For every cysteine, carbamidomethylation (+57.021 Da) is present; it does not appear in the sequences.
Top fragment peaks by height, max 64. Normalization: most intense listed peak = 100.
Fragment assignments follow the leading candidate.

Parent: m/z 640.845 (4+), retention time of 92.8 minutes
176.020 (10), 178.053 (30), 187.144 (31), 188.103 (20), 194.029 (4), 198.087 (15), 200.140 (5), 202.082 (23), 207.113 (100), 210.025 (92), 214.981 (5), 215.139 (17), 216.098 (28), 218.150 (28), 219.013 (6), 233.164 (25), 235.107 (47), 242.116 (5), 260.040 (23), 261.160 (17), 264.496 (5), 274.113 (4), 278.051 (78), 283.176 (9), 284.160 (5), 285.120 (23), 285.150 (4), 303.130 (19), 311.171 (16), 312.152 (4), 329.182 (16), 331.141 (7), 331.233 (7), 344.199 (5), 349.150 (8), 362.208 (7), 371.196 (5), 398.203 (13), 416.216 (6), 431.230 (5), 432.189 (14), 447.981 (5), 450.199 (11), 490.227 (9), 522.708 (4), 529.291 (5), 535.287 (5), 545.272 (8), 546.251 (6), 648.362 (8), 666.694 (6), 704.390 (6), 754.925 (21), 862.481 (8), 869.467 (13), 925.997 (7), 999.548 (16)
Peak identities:
200.140	y2-H2O+
207.113	a2+
218.150	y2+
235.107	b2+
285.120	int(SNT-H2O)
303.130	int(SNT)
311.171	int(NTI-H2O)
329.182	int(NTI)
331.141	b3-H2O+
331.233	y3+
344.199	int(TIF-H2O)
349.150	b3+
362.208	int(TIF)
416.216	int(SNTI)
432.189	b4-H2O+
450.199	b4+
490.227	int(FIND)
545.272	b5-H2O+
546.251	b5-NH3+
648.362	y6+
666.694	y17+++
704.390	y18+++
754.925	y13++
862.481	y8+
869.467	y15++
925.997	y16++
999.548	y17++
First choice: FSNTIFINDPKRHQTLSETLAK
Confidence in the match: 99%
Mods: none; Chemical formula: C114H182N32O35; Monoisotopic mass: 2559.3445 Da; Intensity explained: 46%; Bond coverage: 11 of 21; Taxon: Leishmania tarentolae; Observed mass: 2559.351 Da; Residues the ladder does not order: F1-S2, N8-D9, P10-Q14, T15-L16, S17-T19, A21-K22

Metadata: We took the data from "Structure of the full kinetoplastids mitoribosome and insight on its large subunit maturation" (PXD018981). Species in the dataset: Leishmania tarentolae and Trypanosoma cruzi cruzi. Digestion protease: trypsin. Precursors were fragmented using HCD; instrument: Q Exactive.